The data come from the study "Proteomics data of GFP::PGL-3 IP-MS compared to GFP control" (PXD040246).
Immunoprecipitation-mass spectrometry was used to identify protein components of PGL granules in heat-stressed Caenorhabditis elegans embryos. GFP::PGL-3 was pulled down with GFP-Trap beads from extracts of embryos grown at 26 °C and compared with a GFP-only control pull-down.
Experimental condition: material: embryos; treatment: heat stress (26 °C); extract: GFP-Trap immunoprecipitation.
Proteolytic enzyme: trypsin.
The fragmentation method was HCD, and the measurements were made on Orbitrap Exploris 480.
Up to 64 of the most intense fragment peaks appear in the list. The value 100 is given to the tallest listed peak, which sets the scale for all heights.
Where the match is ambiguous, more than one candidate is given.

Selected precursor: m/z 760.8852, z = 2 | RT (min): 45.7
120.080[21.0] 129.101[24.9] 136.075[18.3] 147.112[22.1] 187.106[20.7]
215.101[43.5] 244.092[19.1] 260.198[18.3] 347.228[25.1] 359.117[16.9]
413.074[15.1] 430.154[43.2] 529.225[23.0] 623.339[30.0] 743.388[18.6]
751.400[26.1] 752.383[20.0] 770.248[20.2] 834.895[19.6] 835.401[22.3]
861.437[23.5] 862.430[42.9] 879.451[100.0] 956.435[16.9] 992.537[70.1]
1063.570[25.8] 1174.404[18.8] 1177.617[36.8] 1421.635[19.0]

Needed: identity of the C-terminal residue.
Lysine [K].

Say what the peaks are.
147.112 → y1+ +K
260.198 → y2+ +L
347.228 → y3+ +S
623.339 → y5+ +FE
751.400 → y6+ +Q
879.451 → y7+ +Q
992.537 → y8+ +I
1063.570 → y9+ +A
1177.617 → y10+ +N
215.101 → b2+ +VD
529.225 → b5+ +ENA
129.101 → y1-H2O+
861.437 → y7-H2O+
862.430 → y7-NH3+
187.106 → a2+
244.092 → internal EN
359.117 → internal DEN
430.154 → internal DENA
120.080 → Imm-F

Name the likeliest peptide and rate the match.
VDENAIQQFESLK - almost certain

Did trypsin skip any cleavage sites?
No missed sites.

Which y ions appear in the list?
y1, y2, y3, y5, y6, y7, y8, y9 and y10.

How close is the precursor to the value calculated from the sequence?
The expected m/z is 760.8832, making the error +2.6 ppm.